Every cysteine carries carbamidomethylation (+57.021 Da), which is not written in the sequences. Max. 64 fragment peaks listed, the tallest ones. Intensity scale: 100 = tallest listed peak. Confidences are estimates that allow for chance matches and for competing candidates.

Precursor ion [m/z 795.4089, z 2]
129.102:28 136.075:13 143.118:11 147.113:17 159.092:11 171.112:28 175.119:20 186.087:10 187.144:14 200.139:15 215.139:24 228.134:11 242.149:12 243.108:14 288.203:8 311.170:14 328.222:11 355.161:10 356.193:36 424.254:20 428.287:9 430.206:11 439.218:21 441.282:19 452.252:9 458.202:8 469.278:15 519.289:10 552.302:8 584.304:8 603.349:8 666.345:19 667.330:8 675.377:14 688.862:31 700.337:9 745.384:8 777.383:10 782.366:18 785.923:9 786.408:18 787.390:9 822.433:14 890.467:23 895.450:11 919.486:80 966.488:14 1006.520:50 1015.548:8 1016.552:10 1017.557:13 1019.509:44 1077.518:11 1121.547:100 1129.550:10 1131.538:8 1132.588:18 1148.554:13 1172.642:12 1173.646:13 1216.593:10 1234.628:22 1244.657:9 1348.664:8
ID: LGANIDSPGVNIYEK
Posterior probability: 0.99
Modified residues: none | Formula: C70H112N18O24 | Monoisotopic mass: 1588.8097 Da | Share of listed intensity explained: 53% | Cleavages seen: 11 of 14
Assignments:
129.102 28 y1-18
136.075 13 immonium Y
143.118 11 a2
147.113 17 y1
159.092 11 unassigned
171.112 28 b2
175.119 20 unassigned
186.087 10 internal-AN
187.144 14 unassigned
200.139 15 internal-NI-28
215.139 24 unassigned
228.134 11 internal-NI
242.149 12 b3
243.108 14 internal-GAN
288.203 8 unassigned
311.170 14 unassigned
328.222 11 unassigned
355.161 10 unassigned
356.193 36 b4
424.254 20 unassigned
428.287 9 unassigned
430.206 11 unassigned
439.218 21 y3
441.282 19 a5
452.252 9 b5-17
458.202 8 unassigned
469.278 15 b5
519.289 10 unassigned
552.302 8 y4
584.304 8 b6
603.349 8 unassigned
666.345 19 y5
667.330 8 unassigned
675.377 14 unassigned
688.862 31 unassigned
700.337 9 unassigned
745.384 8 unassigned
777.383 10 unassigned
782.366 18 unassigned
785.923 9 unassigned
786.408 18 precursor-18(2+)
787.390 9 unassigned
822.433 14 y7
890.467 23 unassigned
895.450 11 unassigned
919.486 80 y8
966.488 14 unassigned
1006.520 50 y9
1015.548 8 unassigned
1016.552 10 unassigned
1017.557 13 unassigned
1019.509 44 unassigned
1077.518 11 unassigned
1121.547 100 y10
1129.550 10 unassigned
1131.538 8 unassigned
1132.588 18 unassigned
1148.554 13 unassigned
1172.642 12 unassigned
1173.646 13 unassigned
1216.593 10 unassigned
1234.628 22 y11
1244.657 9 unassigned
1348.664 8 y12
Apparently also in the isolation window: VGDWIESQGVSGTVR [z=2] - y1 175.119, b4 458.202, y5 519.289, y7 675.377, y9 890.467, y10 1019.509, y11 1132.588

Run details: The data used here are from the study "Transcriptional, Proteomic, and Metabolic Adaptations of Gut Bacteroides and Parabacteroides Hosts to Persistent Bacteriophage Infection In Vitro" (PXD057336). The digesting enzyme was trypsin. Spectra were acquired by HCD fragmentation; the instrument was Orbitrap Exploris 480.